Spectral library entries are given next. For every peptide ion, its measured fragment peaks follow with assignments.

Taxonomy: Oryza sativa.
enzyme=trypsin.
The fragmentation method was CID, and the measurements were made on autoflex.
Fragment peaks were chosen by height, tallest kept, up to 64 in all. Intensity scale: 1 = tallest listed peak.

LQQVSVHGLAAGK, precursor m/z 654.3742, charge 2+
242.1493:0.134 b2
259.1773:0.051
282.2062:0.030
335.1960:0.032
338.1869:0.033
353.1758:0.031 b3-NH3
370.2068:0.232 b3
370.2200:0.115
375.7104:0.060
384.1592:0.031
388.2200:0.037
406.1823:0.031
445.3238:0.034
469.7880:0.031
488.7695:0.047
505.2360:0.037
510.2977:0.041
516.3072:0.150 y6
517.2935:0.067 b10^2+
525.2810:0.081
525.2966:0.179
534.2442:0.056
534.4250:0.035
562.2987:0.045
575.8517:0.041
576.3696:0.041
580.3123:0.074
581.3453:0.032
589.3186:0.124 y12-NH3^2+
589.3408:0.079
589.7446:0.034
590.8050:0.033
597.8290:0.153 y12^2+
603.8147:0.041
606.8166:0.063
636.8602:0.068
637.3627:0.122 b6-H2O
638.3196:0.048
641.7507:0.046
645.8626:0.036 p-NH3^2+
692.3807:0.032
735.3974:0.062
752.4568:0.129
761.5039:0.041
821.4678:0.035 y9-H2O
839.4397:0.176
839.4692:0.353 y9
839.5059:0.033
840.3649:0.031
863.4658:0.038
920.4652:0.042
938.5369:0.243 y10
938.5587:0.045
938.6121:0.041
939.5002:0.045
963.5425:0.043
1003.5273:0.031
1049.5457:0.064
1051.5798:0.031
1066.4751:0.051
1066.6088:0.503 y11
1126.6099:0.049
1307.7428:1.000 p
1308.6141:0.293
Estimated probability: 0.99

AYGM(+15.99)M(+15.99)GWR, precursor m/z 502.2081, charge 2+
207.1118:0.067 a2
235.1068:0.034 b2
235.1131:0.037
292.1322:0.089 b3
321.1768:0.018
352.1026:0.023
361.2141:0.026
385.1555:0.076 y6^2+
385.1759:0.021
385.6978:0.018
418.2010:0.020
418.2162:0.106 y3
420.6923:0.023
438.7126:0.060
466.6346:0.024
474.2346:0.030
565.2010:0.019
565.2542:0.193 y4
584.2899:0.034
586.1958:0.024 b5
601.2734:0.021
614.2940:0.038
641.2434:0.025
641.3122:0.282
642.3014:0.050
648.2585:0.019
648.2921:0.070 y5-CH4SO
678.2895:0.028
687.2852:0.034
694.2679:0.021
705.2634:0.114
705.2870:0.079
705.3104:0.750 y6-CH4SO
706.3711:0.025
712.2520:0.019
712.2859:0.173 y5
739.3000:0.022
752.3102:0.030
758.3825:0.018
761.3737:0.025
769.2611:0.116
769.2885:0.084
769.3079:0.077
769.3104:1.000 y6
770.3644:0.024
804.3691:0.033
829.2982:0.022 b7
867.4590:0.017
868.3773:0.086 y7-CH4SO
868.3804:0.058
868.4501:0.025
877.3691:0.021
878.3760:0.025
904.3601:0.031
904.4018:0.037
932.3746:0.308 y7
932.5071:0.027
933.4035:0.043
939.4117:0.084
942.3463:0.035
968.3617:0.050
985.3928:0.022
1003.4126:0.125 p
1003.4656:0.060
Estimated probability: 0.99